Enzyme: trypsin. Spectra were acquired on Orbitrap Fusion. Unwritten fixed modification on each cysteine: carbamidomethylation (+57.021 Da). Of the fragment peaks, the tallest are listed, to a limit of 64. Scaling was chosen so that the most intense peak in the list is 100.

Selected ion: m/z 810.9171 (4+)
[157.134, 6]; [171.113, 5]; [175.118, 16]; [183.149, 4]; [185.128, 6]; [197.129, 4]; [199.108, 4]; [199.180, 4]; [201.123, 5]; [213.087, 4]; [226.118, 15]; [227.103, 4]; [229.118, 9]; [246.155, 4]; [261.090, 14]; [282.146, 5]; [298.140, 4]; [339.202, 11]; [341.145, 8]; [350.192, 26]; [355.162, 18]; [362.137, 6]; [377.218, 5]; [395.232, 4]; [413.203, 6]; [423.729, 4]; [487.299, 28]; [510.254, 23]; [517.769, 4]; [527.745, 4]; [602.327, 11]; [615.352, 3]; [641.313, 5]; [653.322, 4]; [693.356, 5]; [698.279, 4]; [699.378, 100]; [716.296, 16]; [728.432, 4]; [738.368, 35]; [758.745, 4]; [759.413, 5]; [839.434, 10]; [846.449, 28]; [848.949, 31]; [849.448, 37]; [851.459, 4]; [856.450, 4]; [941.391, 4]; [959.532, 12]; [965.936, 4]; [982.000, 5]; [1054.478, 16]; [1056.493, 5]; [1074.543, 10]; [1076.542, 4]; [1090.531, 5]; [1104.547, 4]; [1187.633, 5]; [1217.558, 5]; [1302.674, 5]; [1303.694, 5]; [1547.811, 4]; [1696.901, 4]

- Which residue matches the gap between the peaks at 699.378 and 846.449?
  They sit 147.071 apart, and that matches phenylalanine (F) (residue mass 147.068).

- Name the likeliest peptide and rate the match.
  METPEQPQLYLITPPSIDLDLFPDQLAR
Reliability: firm, 99%

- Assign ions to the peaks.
  157.13 int. LA-CO; 171.11 int. TP-CO; 175.12 y1; 185.13 int. LA; 199.11 int. TP; 201.12 int. SI; 213.09 int. PD; 226.12 int. QP; 227.10 int. PE; 229.12 int. ID; 246.16 y2; 261.09 b2; 282.15 int. PPS; 339.20 int. PQL; 341.15 int. PDQ; 350.19 y6++; 355.16 int. PEQ; 362.14 b3; 395.23 int. PPSI; 413.20 int. PSID; 423.73 y7++; 487.30 y4; 510.25 int. PPSID; 602.33 y5; 615.35 int. PQLYL; 641.31 int. PSIDLD; 693.36 int. PEQPQL; 698.28 b6-H2O; 699.38 y6; 716.30 b6; 728.43 int. PQLYLI; 846.45 y7; 848.95 y15++; 849.45 y15++ M+1; 941.39 b8; 959.53 y8; 1054.48 b9; 1074.54 y9; 1187.63 y10; 1217.56 b10; 1302.67 y11; 1696.90 y15

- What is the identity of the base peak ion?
  m/z 699.378 is assigned as y6, that is, the last 6 residues (PDQLAR), charge 1+.

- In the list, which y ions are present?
  y1, y2, y4, y5, y6, y7, y8, y9, y10, y11 and y15.

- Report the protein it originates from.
  Thiamine-phosphate pyrophosphorylase, putative (SPO2056, Q5LRR9, Ruegeria pomeroyi), residues 1 to 28.